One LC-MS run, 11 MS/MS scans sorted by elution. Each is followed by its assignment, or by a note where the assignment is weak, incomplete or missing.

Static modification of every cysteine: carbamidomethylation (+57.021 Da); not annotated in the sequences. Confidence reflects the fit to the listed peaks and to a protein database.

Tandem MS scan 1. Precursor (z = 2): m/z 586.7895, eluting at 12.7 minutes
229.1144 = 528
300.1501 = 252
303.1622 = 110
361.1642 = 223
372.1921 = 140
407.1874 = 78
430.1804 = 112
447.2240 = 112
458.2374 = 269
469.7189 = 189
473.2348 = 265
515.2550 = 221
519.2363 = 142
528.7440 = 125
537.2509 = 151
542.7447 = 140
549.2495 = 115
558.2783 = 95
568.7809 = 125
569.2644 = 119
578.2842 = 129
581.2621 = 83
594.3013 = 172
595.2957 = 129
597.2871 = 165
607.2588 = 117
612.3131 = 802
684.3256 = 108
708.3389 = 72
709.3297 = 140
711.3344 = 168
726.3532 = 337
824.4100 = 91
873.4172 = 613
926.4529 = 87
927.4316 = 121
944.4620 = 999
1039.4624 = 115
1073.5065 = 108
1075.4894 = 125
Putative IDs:
1. VEAFNPGHSSK, probability 0.99
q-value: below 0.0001
Fragment annotation: 229.1144 [b2], 300.1501 [b3], 303.1622 [y3-H2O], 447.2240 [b4], 458.2374 [y4], 515.2550 [y5], 528.7440 [y10-NH3++], 537.2509 [y10++], 578.2842 [parent-NH3++], 594.3013 [y6-H2O], 612.3131 [y6], 708.3389 [y7-H2O], 709.3297 [y7-NH3], 726.3532 [y7], 873.4172 [y8], 926.4529 [y9-H2O], 927.4316 [y9-NH3], 944.4620 [y9], 1073.5065 [y10]

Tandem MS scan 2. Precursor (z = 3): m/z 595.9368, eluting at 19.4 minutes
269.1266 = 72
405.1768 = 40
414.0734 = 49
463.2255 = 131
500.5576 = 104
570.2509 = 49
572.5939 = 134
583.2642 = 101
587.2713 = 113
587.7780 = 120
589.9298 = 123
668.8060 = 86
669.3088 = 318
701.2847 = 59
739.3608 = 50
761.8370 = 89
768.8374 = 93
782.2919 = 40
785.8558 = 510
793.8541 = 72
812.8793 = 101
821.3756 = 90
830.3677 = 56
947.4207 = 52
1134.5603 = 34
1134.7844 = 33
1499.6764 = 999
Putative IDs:
1. GSAAYYNNRYYSSNR, probability 0.90
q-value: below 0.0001
Fragment annotation: 269.1266 [b4-H2O], 463.2255 [y4], 587.2713 [y9++], 587.7780 [y9++ M+1], 589.9298 [parent-H2O+++], 668.8060 [y10++], 785.8558 [y12++], 821.3756 [y13++], 1499.6764 [y11]

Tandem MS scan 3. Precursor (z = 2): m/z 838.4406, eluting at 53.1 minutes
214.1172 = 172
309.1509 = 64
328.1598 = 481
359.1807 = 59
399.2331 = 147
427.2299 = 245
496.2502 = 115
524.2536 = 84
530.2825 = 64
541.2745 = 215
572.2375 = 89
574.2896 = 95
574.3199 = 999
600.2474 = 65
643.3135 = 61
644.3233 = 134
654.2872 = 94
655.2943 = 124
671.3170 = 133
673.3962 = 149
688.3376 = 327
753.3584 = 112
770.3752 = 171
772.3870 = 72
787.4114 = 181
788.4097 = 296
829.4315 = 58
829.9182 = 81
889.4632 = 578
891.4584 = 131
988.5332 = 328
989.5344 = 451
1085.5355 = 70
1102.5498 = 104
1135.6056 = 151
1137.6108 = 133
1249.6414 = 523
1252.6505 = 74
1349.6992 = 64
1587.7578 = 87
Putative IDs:
1. VNNVNFVTDVPTQTK, probability 0.99
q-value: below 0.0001
Fragment annotation: 214.1172 [b2], 328.1598 [b3], 399.2331 [a4], 427.2299 [b4], 524.2536 [b5-NH3], 541.2745 [b5], 574.3199 [y5], 671.3170 [b6-NH3], 673.3962 [y6], 688.3376 [b6], 770.3752 [b7-NH3], 787.4114 [b7], 788.4097 [y7], 829.4315 [parent-H2O++], 829.9182 [parent-NH3++], 889.4632 [y8], 988.5332 [y9], 1085.5355 [b10-NH3], 1102.5498 [b10], 1135.6056 [y10], 1249.6414 [y11]

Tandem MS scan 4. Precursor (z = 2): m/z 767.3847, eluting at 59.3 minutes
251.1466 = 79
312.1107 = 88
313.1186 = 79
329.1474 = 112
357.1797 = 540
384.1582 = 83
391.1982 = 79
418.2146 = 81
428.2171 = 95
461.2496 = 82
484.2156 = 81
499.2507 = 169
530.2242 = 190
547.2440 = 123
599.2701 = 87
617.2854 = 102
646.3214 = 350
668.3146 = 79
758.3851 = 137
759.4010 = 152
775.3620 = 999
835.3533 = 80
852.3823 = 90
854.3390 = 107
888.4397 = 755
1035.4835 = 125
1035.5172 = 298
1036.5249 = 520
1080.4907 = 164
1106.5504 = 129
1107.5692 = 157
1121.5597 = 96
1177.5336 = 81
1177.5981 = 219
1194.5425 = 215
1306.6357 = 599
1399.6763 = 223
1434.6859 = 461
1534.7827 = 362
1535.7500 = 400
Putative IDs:
1. VQEAAFLGAYSYSK, probability 0.99
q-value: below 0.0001
Fragment annotation: 329.1474 [int(QEA)], 357.1797 [b3], 428.2171 [b4], 499.2507 [b5], 646.3214 [b6], 758.3851 [parent-H2O++], 759.4010 [b7], 775.3620 [y7], 888.4397 [y8], 1035.5172 [y9], 1106.5504 [y10], 1177.5981 [y11], 1306.6357 [y12], 1434.6859 [y13]

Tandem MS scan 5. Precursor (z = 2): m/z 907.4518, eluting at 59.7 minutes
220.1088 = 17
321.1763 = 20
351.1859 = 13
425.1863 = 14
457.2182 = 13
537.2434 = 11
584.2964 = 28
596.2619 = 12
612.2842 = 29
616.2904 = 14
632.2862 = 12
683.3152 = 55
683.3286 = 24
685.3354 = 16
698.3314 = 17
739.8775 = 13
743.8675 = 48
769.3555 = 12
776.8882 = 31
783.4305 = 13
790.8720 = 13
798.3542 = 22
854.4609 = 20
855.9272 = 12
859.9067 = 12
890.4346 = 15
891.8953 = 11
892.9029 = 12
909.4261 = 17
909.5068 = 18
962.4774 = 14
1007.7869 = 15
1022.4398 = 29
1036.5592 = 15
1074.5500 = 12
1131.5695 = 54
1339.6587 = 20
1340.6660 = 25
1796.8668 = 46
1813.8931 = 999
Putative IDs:
1. NFNVHAGGYASYLVSSK, probability 0.90
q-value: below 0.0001
Fragment annotation: 321.1763 [y3], 457.2182 [b4-H2O], 584.2964 [a5], 612.2842 [b5], 632.2862 [b12-H2O++], 683.3286 [b6], 776.8882 [y15++], 783.4305 [y7], 790.8720 [b15++], 854.4609 [y8], 1074.5500 [y10], 1131.5695 [y11], 1339.6587 [y13], 1340.6660 [y13 M+1], 1813.8931 [parent]

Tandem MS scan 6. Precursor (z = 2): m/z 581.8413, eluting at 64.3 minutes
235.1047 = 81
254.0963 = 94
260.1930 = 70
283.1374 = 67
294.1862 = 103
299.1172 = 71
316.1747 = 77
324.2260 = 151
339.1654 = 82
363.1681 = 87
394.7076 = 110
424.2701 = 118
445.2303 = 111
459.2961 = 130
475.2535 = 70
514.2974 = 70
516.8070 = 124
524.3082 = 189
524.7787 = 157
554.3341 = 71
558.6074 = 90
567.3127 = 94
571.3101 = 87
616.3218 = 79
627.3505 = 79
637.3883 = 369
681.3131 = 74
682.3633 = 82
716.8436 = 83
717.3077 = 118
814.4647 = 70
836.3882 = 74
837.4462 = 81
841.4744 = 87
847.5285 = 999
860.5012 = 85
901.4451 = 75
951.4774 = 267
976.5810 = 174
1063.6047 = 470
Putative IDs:
1. VSEPLLYTLK, probability 0.99
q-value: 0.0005
Fragment annotation: 260.1930 [y2], 324.2260 [int(PLL)], 424.2701 [y7++], 524.3082 [y4], 637.3883 [y5], 847.5285 [y7], 976.5810 [y8], 1063.6047 [y9]

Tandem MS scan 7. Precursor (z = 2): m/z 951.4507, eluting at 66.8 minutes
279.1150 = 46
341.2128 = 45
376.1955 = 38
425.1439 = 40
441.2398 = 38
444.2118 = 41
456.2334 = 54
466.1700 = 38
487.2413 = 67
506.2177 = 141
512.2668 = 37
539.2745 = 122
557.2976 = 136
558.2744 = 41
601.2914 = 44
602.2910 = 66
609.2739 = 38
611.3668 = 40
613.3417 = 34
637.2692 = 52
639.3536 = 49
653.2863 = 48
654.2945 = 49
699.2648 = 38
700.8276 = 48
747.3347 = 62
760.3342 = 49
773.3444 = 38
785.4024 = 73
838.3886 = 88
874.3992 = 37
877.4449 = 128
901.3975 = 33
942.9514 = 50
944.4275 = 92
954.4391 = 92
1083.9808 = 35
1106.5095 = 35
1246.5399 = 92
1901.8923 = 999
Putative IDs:
1. NIIDTVESDCGFEFKK, probability 0.90
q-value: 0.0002
Fragment annotation: 341.2128 [b3], 539.2745 [b5-H2O], 557.2976 [b5], 785.4024 [b7], 942.9514 [parent-NH3++], 1246.5399 [y10], 1901.8923 [parent]

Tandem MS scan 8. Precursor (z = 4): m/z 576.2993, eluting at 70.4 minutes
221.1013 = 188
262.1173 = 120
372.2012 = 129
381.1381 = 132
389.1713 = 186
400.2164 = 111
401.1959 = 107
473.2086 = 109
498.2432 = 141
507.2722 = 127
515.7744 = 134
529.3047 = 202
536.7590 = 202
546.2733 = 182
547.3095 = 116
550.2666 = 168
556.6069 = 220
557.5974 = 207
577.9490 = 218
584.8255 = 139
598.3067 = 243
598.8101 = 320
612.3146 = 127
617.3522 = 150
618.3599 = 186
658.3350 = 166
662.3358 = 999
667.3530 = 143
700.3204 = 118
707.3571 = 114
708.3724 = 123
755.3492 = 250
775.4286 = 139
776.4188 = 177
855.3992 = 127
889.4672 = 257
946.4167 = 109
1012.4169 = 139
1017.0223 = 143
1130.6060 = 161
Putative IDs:
1. IHSPNKEELFAFNLDSDVVK, probability 0.90
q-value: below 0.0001
Fragment annotation: 515.7744 [b9-H2O++], 529.3047 [y5-H2O], 547.3095 [y5], 598.3067 [b10++], 598.8101 [b10++ M+1], 662.3358 [y6], 707.3571 [b12++], 775.4286 [y7], 889.4672 [y8]

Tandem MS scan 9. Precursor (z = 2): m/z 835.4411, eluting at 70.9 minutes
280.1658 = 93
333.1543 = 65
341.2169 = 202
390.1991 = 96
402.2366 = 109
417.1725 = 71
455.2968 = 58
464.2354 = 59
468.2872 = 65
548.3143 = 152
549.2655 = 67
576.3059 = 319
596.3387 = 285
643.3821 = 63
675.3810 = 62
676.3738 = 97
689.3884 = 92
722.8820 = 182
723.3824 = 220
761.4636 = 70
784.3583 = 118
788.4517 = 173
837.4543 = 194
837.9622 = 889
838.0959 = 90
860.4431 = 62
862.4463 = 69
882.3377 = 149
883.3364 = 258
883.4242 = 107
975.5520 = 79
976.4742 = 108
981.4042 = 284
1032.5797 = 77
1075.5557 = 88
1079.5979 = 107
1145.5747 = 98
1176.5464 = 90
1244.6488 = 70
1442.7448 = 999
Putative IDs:
1. NIPTVAVDADDAISLR, probability 0.90
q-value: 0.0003
Fragment annotation: 596.3387 [b6], 860.4431 [y8], 1145.5747 [y11], 1244.6488 [y12], 1442.7448 [y14]

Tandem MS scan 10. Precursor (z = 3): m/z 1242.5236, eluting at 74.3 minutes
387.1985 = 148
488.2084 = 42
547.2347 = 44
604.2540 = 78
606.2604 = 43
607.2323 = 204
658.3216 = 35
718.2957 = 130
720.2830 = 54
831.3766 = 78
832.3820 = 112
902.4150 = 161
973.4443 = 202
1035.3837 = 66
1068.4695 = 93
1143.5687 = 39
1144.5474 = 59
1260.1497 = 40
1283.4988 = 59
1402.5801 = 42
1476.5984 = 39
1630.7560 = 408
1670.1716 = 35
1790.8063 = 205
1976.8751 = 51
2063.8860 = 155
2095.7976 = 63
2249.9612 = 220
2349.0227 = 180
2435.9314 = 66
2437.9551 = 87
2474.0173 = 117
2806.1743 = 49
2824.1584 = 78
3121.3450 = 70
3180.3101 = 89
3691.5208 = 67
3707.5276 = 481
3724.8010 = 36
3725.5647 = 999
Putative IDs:
1. QFNGCPDTDGDGIVDASDACPNEFGLAALNGCPDR, probability 0.98
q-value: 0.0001
Fragment annotation: 387.1985 [y3], 547.2347 [y4], 604.2540 [y5], 607.2323 [b5], 658.3216 [int(PNEFGL)], 718.2957 [y6], 831.3766 [y7], 902.4150 [y8], 973.4443 [y9], 1035.3837 [b9], 1143.5687 [y11], 1476.5984 [b14], 1630.7560 [y15], 1790.8063 [y16], 1976.8751 [y18], 2063.8860 [y19], 2095.7976 [b20], 2249.9612 [y21], 2349.0227 [y22], 2435.9314 [b23], 2806.1743 [y27], 2824.1584 [b27], 3725.5647 [parent]

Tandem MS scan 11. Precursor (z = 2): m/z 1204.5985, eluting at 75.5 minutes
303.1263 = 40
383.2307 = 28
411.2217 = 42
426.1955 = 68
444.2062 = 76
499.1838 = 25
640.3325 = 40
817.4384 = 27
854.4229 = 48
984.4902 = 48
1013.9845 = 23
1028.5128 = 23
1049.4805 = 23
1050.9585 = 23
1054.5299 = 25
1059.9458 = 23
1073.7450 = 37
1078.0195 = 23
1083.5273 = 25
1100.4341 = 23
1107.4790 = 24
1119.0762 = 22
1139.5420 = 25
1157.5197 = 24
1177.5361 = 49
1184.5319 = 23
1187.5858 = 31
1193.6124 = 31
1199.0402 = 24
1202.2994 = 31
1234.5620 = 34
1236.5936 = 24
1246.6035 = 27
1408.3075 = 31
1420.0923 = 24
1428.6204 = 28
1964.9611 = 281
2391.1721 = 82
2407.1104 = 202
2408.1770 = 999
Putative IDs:
1. DNTIPVDVSITGESYVVSDEIR, probability 0.60
Fragment annotation: 303.1263 [a3], 411.2217 [int(PVDV)], 426.1955 [b4-H2O], 444.2062 [b4], 640.3325 [b6], 817.4384 [y7], 854.4229 [b8], 1054.5299 [b10], 1236.5936 [y11-NH3], 1964.9611 [y18], 2408.1770 [parent]

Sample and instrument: Organism: Flavobacterium johnsoniae. The sample: medium: CYE medium. Protease for the digest: trypsin. Acquired on timsTOF Pro.